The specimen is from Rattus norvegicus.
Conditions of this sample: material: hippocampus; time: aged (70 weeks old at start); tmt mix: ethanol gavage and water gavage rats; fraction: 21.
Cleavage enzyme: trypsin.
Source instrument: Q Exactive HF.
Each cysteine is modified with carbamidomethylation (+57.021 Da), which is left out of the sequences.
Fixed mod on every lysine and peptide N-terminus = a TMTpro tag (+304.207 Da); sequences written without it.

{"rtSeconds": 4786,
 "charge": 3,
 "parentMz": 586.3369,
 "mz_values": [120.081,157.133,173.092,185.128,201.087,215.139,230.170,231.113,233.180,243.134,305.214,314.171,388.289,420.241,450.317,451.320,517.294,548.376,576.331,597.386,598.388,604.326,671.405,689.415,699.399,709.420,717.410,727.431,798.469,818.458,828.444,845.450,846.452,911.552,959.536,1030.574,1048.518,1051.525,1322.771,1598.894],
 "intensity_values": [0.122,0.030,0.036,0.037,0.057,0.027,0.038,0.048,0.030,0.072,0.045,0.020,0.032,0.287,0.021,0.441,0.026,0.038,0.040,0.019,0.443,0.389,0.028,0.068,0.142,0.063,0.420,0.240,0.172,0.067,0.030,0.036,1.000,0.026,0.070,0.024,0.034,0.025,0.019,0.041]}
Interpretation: DPSLELAEFK (prob. 99%)
Theoretical neutral mass: 1755.9904 Da; Error: -0.9 ppm; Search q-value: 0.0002; Residues the ladder does not order: none
Labelled peaks: 120.081 [Imm-F]; 157.133 [internal LA-CO]; 173.092 [internal AE-CO]; 185.128 [internal LA]; 201.087 [internal AE]; 215.139 [internal LE-CO]; 243.134 [internal LE]; 305.214 [tag ion]; 314.171 [internal ELA]; 420.241 [b1]; 451.320 [y1]; 517.294 [b2]; 576.331 [a3]; 598.388 [y2]; 604.326 [b3]; 689.415 [a4]; 699.399 [b4-H2O]; 709.420 [y3-H2O]; 717.410 [b4]; 727.431 [y3]; 798.469 [y4]; 818.458 [a5]; 828.444 [b5-H2O]; 846.452 [b5]; 911.552 [y5]; 959.536 [b6]; 1030.574 [b7]